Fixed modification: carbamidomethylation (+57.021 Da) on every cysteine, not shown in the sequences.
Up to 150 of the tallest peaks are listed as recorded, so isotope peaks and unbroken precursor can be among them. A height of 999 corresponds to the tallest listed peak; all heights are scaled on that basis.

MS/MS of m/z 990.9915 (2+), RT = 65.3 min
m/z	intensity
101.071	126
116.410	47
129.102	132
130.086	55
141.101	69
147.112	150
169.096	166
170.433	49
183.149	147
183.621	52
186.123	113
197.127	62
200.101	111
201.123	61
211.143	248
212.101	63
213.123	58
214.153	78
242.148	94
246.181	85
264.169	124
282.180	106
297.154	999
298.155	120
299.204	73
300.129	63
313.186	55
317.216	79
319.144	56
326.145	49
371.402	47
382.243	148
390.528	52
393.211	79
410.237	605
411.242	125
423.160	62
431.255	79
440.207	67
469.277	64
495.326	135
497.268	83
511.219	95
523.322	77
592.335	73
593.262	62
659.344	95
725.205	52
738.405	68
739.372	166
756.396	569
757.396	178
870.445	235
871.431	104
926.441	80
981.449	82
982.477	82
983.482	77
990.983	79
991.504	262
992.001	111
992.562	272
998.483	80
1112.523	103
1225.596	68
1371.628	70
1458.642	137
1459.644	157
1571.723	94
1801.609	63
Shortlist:
* IPAQLSGAMNQNPNNNAVK (confidence 0.99)
PTMs: none
Calculated mass: 1979.9847 Da
Mass error: -8.2 ppm
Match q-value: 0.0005
Observed mass: 1979.968 Da
Assigned peaks: 147.11 -> y1; 246.18 -> y2; 317.22 -> y3; 431.26 -> y4; 659.34 -> y6; 756.40 -> y7; 870.45 -> y8; 998.48 -> y9; 1112.52 -> y10; 1371.63 -> y13; 211.14 -> b2; 282.18 -> b3; 410.24 -> b4; 523.32 -> b5; 738.41 -> b8; 1225.60 -> b12; 129.10 -> y1-18; 130.09 -> y1-17; 299.20 -> y3-18; 739.37 -> y7-17; 264.17 -> b3-18; 393.21 -> b4-17; 592.34 -> b6-18; 183.15 -> a2; 382.24 -> a4; 495.33 -> a5; 982.48 -> p-17^2; 141.10 -> PA-28 internal; 169.10 -> PA internal; 200.10 -> AQ internal; 201.12 -> LS internal; 212.10 -> NP internal; 214.15 -> QL-28 internal; 242.15 -> QL internal; 297.15 -> PAQ internal; 300.13 -> NNA internal; 313.19 -> AQL internal; 326.15 -> NPN internal; 497.27 -> PAQLS internal; 101.07 -> Imm-Q; 298.16 -> PAQ internal isotope; 411.24 -> b4 isotope; 757.40 -> y7 isotope

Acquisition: Enzyme used for proteolysis: trypsin. The instrument in this experiment was Q Exactive; ions were fragmented by HCD.